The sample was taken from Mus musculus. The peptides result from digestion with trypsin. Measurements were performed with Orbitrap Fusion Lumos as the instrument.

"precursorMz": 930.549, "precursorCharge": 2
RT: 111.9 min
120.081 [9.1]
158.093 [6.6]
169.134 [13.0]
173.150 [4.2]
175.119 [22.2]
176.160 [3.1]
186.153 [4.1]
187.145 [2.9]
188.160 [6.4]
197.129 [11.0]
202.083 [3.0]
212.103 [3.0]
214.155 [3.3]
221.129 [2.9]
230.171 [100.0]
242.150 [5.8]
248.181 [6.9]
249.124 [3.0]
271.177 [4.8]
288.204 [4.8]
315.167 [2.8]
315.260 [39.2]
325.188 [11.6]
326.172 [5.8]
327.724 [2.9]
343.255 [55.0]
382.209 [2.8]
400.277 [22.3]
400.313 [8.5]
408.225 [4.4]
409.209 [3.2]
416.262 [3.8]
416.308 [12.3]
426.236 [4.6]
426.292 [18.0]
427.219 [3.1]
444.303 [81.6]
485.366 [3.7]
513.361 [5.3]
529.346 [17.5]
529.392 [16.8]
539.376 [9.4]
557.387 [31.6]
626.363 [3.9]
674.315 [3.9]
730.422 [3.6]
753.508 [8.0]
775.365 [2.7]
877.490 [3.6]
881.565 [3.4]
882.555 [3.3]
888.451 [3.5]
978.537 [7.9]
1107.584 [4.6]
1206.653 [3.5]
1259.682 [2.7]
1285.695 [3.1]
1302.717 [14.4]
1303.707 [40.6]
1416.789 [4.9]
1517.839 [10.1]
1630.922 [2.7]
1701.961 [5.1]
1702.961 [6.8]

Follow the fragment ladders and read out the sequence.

The precursor m/z of 930.549 at charge 2+ translates to a neutral mass of 1859.083 Da.

The y ions, taken from the C-terminus, build up from water plus a proton (19.018):
y1 175.119: +156.101 = R
y2 288.204: +113.085 = L/I
y3 416.262: +128.058 = Q
y4 529.346: +113.084 = L/I
y6 730.422: +201.076 = a gap that could be N + S
y7 877.490: +147.068 = F
y8 978.537: +101.047 = T
y9 1107.584: +129.047 = a gap consistent with E
y10 1206.653: +99.069 = V
y11 1303.707: +97.054 = P
y12 1416.789: +113.082 = L/I
y13 1517.839: +101.050 = T
From the end of the y ladder to the whole peptide (MH+): 342.25 = L/I with the terminal +229.16

b ions: N-terminus first, starting mass one proton (1.007):
b1 343.255: +342.248 = L/I with the terminal +229.16
b2 444.303: +101.048 = T
b3 557.387: +113.084 = L/I
b5 753.508: +196.121 = a gap that could be P + V
b6 882.555: +129.047 = a gap consistent with E

From these steps alone: [TMT6plex]-LTLPV[129.047]TF[201.076]LQLR. Each L may be isoleucine.

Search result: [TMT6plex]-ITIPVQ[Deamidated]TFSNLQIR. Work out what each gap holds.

129.047 Da is Q[Deamidated], whose residues add up to 129.043.
201.076 Da is SN, whose residues add up to 201.075.
The peptide's calculated mass is 1859.072 Da.

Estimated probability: 0.99
Fragment annotation: tag ion at 230.17, b2 at 444.30, b1 at 343.26, y11 at 1303.71, a1 at 315.26, b3 at 557.39, y1 at 175.12, b2-H2O at 426.29, y4 at 529.35, a3 at 529.39, int(PV-CO) at 169.13, a2 at 416.31, int(PV) at 197.13, y13 at 1517.84, b3-H2O at 539.38, F immonium at 120.08, b5 at 753.51, y8 at 978.54, y1-NH3 at 158.09, int(PVQ[Deamidated]) at 326.17, int(LQ) at 242.15, y12 at 1416.79, y2 at 288.20, y2-NH3 at 271.18, y9 at 1107.58, y5-NH3 at 626.36, y3 at 416.26, y7 at 877.49, y6 at 730.42, y10 at 1206.65, int(LQ-CO) at 214.16, b6 at 882.56, y11-H2O at 1285.70, int(PVQ[Deamidated]T) at 427.22, int(TF) at 249.12, int(SN) at 202.08, int(TF-CO) at 221.13, int(SNL) at 315.17